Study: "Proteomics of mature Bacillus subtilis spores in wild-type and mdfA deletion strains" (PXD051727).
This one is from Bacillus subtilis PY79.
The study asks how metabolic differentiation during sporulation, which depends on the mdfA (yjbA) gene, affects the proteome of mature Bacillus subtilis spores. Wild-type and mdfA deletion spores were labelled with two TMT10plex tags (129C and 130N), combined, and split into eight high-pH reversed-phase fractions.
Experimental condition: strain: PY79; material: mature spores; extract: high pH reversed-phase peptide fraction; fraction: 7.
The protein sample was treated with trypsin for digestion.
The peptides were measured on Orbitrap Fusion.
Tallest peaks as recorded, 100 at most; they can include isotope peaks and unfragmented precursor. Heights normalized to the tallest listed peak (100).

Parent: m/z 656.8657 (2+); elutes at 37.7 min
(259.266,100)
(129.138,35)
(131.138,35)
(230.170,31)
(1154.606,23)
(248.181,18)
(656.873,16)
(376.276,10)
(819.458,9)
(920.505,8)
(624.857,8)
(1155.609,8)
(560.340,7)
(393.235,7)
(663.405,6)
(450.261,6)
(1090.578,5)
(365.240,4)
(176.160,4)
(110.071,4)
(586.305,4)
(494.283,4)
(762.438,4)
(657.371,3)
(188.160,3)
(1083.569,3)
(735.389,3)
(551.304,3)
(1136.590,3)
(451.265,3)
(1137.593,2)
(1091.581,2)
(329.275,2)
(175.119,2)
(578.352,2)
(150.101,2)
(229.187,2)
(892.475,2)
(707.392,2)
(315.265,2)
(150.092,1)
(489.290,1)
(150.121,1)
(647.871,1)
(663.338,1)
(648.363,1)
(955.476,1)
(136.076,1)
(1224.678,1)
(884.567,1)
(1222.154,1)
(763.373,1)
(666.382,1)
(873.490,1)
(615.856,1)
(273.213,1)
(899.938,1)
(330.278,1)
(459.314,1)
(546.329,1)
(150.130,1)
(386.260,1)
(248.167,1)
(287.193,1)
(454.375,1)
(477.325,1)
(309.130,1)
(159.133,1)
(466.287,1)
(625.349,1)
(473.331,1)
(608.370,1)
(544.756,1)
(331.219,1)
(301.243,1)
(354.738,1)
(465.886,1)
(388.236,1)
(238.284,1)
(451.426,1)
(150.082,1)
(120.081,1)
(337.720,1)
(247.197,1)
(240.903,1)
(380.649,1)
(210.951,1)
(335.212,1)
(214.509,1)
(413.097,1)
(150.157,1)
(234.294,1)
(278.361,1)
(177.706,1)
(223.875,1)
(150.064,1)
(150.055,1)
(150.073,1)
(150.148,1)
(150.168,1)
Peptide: [TMT6plex]-YTGPSW[Oxidation]K[TMT6plex] (confidence 90%)
Modifications: a TMT 6/10/11-plex tag on the N-terminus, oxidation on W6 and a TMT 6/10/11-plex tag on K7 | Share of listed intensity explained: 42% | Bond coverage: 6 of 6 | Protein's organism: Bacillus subtilis | Precursor neutral mass: 1311.717 Da
Assignments: 129.138: reporter ion, 131.138: reporter ion, 136.076: immonium Y, 230.170: whole tag, 365.240: a1, 376.276: y1, 393.235: b1, 466.287: a2, 494.283: b2, 551.304: b3, 560.340: y2-H2O, 578.352: y2, 647.871: p-H2O++, 648.363: b4, 656.873: p++, 657.371: p++ iso1, 707.392: a5, 735.389: b5, 762.438: y4, 819.458: y5, 920.505: y6